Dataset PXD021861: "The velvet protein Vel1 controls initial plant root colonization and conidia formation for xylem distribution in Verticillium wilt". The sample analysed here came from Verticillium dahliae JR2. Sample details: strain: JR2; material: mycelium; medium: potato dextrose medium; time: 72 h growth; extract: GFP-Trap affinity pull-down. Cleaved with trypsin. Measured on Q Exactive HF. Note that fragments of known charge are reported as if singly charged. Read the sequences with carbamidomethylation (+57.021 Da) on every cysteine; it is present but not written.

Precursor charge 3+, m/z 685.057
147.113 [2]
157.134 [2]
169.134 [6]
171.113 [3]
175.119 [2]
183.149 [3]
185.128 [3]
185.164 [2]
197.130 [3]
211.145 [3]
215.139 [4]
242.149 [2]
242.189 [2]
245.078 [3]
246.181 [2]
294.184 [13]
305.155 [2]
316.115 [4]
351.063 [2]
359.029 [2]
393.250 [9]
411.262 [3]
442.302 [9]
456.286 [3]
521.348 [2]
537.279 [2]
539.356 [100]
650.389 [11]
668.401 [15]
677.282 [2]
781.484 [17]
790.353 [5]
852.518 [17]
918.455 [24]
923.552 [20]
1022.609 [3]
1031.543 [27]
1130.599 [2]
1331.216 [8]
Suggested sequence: LKDVFDEAIVAALEPPVVK
Match probability: 0.99
Modified residues: none
Chemical formula: C96H157N21O28
Calculated mass: 2052.1507 Da
Intensity explained: 88%
Cleavages seen: 12 of 18
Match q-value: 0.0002
Peak assignments:
147.113 [2] [y1]
157.134 [2] [internal-AI-28]
169.134 [6] [internal-PV-28]
171.113 [3] [internal-VA]
175.119 [2] [unknown]
183.149 [3] [unknown]
185.128 [3] [internal-AI]
185.164 [2] [unknown]
197.130 [3] [internal-PV]
211.145 [3] [unknown]
215.139 [4] [unknown]
242.149 [2] [internal-VAA]
242.189 [2] [b2]
245.078 [3] [internal-DE]
246.181 [2] [y2]
294.184 [13] [internal-PPV]
305.155 [2] [unknown]
316.115 [4] [internal-DEA]
351.063 [2] [unknown]
359.029 [2] [unknown]
393.250 [9] [internal-PPVV]
411.262 [3] [unknown]
442.302 [9] [y4]
456.286 [3] [b4]
521.348 [2] [unknown]
537.279 [2] [unknown]
539.356 [100] [y5]
650.389 [11] [y6-18]
668.401 [15] [y6]
677.282 [2] [unknown]
781.484 [17] [y7]
790.353 [5] [unknown]
852.518 [17] [y8]
918.455 [24] [b8]
923.552 [20] [y9]
1022.609 [3] [y10]
1031.543 [27] [b9]
1130.599 [2] [b10]
1331.216 [8] [unknown]